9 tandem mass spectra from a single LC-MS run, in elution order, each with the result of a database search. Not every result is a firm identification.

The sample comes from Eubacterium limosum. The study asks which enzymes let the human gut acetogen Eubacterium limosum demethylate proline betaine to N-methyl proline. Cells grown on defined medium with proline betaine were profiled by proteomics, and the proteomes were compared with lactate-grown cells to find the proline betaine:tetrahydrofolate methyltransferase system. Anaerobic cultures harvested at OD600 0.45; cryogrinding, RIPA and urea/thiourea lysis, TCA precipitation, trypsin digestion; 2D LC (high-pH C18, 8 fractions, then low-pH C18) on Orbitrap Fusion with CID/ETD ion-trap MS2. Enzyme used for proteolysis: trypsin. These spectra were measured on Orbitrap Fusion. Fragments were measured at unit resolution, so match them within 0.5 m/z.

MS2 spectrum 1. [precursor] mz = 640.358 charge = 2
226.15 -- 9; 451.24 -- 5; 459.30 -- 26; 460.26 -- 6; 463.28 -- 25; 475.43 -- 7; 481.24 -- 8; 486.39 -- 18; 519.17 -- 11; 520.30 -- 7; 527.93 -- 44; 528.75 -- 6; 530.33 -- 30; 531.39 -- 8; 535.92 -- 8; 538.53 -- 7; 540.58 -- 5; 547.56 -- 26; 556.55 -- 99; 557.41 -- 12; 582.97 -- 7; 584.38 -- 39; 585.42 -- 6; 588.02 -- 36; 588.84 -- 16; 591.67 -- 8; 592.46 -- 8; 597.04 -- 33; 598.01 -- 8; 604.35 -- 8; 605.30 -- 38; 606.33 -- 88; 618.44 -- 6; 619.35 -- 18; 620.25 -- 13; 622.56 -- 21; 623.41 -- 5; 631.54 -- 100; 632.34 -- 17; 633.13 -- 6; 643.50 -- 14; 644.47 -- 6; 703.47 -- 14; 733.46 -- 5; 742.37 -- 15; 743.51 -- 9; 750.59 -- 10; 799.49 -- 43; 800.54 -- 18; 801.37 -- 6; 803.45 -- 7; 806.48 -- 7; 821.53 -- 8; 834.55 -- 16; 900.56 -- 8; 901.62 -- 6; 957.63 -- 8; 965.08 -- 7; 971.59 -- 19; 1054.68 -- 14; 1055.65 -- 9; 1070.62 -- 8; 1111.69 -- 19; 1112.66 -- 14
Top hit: no confident match

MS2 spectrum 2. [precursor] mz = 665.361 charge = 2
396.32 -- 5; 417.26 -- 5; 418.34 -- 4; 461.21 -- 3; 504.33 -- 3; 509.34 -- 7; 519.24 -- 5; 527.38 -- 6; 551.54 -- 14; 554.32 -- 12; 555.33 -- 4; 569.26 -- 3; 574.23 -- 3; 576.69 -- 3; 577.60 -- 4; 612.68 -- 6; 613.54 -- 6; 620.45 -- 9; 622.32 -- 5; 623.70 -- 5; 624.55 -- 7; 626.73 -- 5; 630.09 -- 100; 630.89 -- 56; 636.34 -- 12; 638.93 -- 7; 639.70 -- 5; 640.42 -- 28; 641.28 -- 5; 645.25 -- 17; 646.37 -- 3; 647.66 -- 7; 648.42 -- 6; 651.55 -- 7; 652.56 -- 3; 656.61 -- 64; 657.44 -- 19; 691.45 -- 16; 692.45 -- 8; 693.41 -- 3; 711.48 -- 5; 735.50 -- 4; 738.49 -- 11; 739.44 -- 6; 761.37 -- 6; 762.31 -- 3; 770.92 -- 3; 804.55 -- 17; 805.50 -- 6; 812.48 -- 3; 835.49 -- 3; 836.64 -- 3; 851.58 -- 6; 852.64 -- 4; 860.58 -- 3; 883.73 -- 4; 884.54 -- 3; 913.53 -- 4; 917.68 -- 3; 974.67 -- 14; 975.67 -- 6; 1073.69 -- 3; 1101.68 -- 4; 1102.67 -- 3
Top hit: EVSYLALHIER (65%)
Identified fragments: 417.26 (y3 +IER), 554.32 (y4 +H), 738.49 (y6 +AL), 851.58 (y7 +L), 1101.68 (y9 +SY), 551.54 (y9^2), 913.53 (b8), 461.21 (b4-H2O), 645.25 (b6-H2O), 656.61 (p-H2O^2), 555.33 (y4 M+1), 646.37 (b6-H2O M+1), 739.44 (y6 M+1), 852.64 (y7 M+1), 1102.67 (y9 M+1)

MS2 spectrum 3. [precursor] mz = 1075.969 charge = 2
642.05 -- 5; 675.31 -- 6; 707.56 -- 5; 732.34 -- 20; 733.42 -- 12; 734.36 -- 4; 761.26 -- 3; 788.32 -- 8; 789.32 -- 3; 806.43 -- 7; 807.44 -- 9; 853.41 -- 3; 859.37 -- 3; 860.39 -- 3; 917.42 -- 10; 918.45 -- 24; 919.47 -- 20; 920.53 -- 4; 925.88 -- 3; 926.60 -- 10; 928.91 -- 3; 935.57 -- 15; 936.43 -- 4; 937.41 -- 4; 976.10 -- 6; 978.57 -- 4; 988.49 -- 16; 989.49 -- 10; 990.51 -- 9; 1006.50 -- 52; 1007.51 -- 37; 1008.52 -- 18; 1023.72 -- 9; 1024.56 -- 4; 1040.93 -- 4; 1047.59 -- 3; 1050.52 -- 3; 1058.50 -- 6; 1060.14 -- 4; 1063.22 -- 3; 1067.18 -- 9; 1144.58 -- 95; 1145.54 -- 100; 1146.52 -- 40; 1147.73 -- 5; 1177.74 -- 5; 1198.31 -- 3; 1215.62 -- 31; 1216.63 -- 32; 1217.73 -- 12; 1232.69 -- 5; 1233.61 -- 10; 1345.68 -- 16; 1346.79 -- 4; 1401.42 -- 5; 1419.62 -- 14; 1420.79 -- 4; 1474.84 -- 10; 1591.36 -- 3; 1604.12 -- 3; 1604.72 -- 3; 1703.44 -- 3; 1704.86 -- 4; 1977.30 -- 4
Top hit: unassigned

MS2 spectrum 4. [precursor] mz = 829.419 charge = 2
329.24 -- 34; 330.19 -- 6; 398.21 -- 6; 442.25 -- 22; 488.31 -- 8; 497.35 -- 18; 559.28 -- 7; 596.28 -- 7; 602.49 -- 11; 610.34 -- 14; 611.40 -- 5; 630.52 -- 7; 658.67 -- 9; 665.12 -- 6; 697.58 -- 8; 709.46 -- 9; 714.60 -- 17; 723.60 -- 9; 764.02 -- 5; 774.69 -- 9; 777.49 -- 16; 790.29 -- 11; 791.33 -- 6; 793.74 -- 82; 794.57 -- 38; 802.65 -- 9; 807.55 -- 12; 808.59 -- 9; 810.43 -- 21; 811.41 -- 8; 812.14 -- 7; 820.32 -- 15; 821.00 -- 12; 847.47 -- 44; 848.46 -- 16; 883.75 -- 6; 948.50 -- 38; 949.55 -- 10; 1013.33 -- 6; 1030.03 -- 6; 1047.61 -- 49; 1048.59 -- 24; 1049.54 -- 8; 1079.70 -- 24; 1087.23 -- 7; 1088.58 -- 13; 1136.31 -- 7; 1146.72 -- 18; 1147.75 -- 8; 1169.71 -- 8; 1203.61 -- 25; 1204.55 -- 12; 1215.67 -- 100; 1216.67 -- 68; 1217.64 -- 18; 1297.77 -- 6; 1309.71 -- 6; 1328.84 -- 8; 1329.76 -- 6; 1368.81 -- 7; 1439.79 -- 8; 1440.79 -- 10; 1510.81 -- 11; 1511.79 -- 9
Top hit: not identified

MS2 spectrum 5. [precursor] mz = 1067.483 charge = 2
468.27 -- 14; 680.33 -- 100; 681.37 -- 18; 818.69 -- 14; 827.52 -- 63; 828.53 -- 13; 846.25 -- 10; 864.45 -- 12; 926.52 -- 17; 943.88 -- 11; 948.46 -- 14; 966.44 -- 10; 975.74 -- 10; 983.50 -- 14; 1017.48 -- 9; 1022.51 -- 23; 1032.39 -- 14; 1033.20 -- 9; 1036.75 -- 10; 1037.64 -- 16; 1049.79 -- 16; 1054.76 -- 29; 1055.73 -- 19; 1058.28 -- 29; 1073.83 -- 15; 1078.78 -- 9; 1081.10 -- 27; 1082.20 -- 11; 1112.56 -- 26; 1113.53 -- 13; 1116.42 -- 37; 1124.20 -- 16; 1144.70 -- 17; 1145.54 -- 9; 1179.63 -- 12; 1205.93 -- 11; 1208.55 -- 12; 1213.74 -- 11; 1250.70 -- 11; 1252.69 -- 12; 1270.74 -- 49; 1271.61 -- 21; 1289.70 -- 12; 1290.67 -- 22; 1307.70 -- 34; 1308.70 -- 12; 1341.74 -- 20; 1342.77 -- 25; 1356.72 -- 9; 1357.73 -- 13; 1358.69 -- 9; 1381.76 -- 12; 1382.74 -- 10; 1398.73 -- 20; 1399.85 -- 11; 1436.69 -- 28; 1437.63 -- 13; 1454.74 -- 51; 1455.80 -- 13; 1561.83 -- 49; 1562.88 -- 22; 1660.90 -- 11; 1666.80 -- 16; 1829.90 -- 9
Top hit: no peptide assigned

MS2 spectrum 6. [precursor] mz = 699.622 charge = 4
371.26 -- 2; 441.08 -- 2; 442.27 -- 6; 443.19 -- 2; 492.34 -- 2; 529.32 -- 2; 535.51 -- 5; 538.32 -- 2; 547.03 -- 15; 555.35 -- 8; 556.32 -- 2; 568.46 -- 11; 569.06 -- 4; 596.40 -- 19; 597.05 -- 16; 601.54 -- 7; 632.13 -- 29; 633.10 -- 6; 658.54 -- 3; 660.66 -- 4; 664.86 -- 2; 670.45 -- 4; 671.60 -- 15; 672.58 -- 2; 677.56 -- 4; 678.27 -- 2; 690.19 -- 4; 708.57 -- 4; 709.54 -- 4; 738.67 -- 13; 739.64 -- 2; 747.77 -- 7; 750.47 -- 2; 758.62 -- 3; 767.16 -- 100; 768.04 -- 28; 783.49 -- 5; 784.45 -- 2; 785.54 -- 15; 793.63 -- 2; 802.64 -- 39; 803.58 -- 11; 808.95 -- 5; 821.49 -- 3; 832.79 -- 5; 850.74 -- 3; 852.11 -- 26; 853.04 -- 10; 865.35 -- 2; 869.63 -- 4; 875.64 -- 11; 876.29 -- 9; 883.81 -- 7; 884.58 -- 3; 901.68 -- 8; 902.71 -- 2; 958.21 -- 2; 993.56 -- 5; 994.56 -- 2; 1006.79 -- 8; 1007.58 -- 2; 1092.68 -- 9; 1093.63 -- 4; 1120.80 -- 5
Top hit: no reliable match

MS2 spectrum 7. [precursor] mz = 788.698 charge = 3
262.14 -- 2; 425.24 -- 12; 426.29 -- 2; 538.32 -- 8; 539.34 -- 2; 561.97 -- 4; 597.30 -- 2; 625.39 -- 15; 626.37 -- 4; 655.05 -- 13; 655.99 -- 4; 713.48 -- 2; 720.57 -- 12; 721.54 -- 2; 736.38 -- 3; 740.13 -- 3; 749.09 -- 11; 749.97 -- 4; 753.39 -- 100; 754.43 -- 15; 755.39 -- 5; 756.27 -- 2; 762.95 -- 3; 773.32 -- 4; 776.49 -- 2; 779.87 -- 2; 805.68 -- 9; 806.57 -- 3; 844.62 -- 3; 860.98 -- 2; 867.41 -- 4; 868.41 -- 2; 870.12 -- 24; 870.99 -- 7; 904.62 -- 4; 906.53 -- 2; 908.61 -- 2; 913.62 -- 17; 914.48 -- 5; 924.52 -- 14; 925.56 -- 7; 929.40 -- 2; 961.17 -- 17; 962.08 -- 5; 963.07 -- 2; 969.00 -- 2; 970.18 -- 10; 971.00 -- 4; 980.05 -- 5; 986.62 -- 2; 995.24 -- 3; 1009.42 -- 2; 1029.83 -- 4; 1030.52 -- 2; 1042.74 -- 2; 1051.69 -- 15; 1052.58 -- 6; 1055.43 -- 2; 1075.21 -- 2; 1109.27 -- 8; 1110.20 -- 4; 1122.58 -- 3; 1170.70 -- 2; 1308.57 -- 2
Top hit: unassigned

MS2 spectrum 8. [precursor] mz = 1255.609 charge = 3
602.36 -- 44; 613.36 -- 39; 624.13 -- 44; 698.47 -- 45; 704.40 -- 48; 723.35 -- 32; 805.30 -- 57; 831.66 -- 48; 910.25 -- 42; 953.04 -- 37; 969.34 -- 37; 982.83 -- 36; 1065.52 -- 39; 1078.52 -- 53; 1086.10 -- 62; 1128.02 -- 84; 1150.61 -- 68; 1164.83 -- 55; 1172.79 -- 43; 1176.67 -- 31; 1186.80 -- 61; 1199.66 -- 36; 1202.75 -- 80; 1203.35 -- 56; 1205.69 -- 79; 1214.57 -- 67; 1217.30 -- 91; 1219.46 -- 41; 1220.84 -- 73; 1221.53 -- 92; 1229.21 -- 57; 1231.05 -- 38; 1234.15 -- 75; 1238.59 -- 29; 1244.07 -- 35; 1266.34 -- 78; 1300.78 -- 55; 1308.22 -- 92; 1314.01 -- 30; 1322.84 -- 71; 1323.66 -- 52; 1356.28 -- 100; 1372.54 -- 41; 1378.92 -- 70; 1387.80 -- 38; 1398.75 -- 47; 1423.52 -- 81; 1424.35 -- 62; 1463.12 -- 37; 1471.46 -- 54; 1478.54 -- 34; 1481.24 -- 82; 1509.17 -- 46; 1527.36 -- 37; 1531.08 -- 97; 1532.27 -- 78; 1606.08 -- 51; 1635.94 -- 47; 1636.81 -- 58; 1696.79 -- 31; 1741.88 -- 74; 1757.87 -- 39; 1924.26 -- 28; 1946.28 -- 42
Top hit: none found

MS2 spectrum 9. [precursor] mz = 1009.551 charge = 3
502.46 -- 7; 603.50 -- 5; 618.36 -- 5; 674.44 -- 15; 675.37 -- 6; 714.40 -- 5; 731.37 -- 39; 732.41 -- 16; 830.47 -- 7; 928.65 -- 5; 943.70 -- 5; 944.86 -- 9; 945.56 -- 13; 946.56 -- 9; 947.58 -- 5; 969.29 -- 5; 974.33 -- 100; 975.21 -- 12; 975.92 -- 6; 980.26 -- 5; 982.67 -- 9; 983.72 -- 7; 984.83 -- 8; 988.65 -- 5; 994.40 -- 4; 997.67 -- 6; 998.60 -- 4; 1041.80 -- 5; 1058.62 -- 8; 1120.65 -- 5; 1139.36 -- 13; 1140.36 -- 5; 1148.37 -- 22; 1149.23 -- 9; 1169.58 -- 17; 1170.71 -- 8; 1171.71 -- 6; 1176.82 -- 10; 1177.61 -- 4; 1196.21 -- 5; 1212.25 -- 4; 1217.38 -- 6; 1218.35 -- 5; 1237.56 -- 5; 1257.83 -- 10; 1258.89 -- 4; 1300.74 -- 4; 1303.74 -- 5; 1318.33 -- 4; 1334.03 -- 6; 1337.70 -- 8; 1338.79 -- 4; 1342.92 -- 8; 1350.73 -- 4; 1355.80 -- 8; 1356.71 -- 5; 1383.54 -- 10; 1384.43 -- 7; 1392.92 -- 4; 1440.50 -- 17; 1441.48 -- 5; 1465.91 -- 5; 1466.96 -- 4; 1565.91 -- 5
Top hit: no peptide assigned